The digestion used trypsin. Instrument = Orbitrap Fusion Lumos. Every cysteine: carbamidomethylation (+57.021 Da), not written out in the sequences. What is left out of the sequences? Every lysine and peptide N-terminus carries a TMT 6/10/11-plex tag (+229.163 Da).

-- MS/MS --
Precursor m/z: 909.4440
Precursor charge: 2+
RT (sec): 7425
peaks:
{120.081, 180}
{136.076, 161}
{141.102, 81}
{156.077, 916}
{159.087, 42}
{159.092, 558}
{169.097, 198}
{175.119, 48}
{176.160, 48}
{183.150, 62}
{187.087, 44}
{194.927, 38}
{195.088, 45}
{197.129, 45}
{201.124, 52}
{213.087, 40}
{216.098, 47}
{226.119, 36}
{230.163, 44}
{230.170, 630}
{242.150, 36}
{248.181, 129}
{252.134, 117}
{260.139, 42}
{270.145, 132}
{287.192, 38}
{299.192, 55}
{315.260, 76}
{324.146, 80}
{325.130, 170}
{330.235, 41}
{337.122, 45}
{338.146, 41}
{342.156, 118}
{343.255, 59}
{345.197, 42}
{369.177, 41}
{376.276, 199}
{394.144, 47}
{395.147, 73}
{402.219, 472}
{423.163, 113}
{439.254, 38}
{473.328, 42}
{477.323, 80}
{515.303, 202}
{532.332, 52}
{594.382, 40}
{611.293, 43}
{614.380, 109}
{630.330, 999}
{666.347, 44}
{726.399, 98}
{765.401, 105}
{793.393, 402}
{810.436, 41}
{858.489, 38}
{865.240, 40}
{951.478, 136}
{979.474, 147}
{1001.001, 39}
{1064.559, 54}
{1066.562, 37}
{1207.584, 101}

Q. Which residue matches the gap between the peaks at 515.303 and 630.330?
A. Observed 115.027, residue mass 115.027, matched to aspartate (D).

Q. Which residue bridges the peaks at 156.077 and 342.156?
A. Here the gap is 186.079, a match for tryptophan (W) with its residue mass of 186.079.

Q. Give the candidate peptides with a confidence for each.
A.
- GDLDYWLDPATWH - 99%

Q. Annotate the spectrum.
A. 156.077 -> y1, 342.156 -> y2, 611.293 -> y5, 287.192 -> b1, 402.219 -> b2, 515.303 -> b3, 630.330 -> b4, 793.393 -> b5, 979.474 -> b6, 1207.584 -> b8, 324.146 -> y2-H2O, 765.401 -> a5, 951.478 -> a6, 141.102 -> int. PA-CO, 169.097 -> int. PA, 213.087 -> int. DP, 252.134 -> int. PAT-H2O, 270.145 -> int. PAT, 136.076 -> imm Y, 159.092 -> imm W, 230.170 -> whole tag

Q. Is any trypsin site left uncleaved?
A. There are none.